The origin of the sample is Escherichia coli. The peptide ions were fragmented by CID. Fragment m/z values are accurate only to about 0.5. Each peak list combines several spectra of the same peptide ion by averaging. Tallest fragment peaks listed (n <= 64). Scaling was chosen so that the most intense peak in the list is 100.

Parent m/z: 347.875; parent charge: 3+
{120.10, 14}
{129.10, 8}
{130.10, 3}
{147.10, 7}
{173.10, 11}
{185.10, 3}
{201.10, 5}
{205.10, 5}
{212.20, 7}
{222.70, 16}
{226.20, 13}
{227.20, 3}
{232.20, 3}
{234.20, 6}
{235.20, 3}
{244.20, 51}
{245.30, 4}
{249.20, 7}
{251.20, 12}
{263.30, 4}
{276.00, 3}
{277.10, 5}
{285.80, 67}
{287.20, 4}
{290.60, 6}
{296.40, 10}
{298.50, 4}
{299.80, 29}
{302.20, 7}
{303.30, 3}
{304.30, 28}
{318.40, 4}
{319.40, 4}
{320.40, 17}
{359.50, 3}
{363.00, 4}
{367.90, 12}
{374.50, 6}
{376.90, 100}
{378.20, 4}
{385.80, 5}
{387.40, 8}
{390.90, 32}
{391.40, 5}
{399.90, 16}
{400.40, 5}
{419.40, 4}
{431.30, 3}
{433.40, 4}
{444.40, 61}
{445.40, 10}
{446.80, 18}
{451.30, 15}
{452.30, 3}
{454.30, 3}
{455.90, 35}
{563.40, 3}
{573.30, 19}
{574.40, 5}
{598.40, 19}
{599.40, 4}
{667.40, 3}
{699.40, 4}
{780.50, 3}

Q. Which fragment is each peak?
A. 147.10 [y1 +K]; 244.20 [y2 +P]; 444.40 [y4 +TV]; 222.70 [y4^2]; 296.40 [y5^2 +F]; 251.20 [b2 +IH]; 451.30 [b4 +SL]; 598.40 [b5 +F]; 299.80 [b5^2]; 699.40 [b6 +T]; 399.90 [b7^2 +V]; 129.10 [y1-18]; 455.90 [y8-18^2]; 780.50 [b7-18]; 390.90 [b7-18^2]; 226.20 [b4^2 or y2-18]; 120.10 [imm(F)]; 445.40 [y4 isotope]; 452.30 [b4 isotope]; 599.40 [b5 isotope]

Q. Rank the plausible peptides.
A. IHSLFTVPK, probability 99%

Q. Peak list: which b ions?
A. b2, b4, b5, b6 and b7.

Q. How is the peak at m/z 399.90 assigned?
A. At m/z 399.90: b7^2, corresponding to the first 7 residues (IHSLFTV), charge 2+.